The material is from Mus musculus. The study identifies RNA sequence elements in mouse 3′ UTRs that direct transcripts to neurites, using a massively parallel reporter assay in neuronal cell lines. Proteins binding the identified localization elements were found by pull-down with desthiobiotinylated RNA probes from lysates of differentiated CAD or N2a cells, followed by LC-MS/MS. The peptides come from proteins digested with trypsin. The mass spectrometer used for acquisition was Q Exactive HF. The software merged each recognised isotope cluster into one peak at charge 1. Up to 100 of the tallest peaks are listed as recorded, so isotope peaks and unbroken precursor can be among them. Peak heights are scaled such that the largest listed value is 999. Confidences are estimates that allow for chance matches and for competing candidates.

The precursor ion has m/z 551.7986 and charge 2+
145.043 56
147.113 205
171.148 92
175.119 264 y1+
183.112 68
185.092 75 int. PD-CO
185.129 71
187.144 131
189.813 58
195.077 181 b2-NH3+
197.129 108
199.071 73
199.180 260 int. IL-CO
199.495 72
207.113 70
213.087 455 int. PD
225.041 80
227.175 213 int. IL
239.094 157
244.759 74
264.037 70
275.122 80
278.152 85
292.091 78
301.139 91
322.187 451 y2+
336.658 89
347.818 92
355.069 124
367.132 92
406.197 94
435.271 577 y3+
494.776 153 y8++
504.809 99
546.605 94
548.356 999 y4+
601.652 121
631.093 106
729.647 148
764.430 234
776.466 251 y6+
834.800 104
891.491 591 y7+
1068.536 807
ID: NPDDILLFR [99%]
Mods: none; Chemical formula: C50H79N13O15; Cleavages seen: 7 of 8; Neutral mass: 1101.583 Da; Stretches of unproven order: D4-I5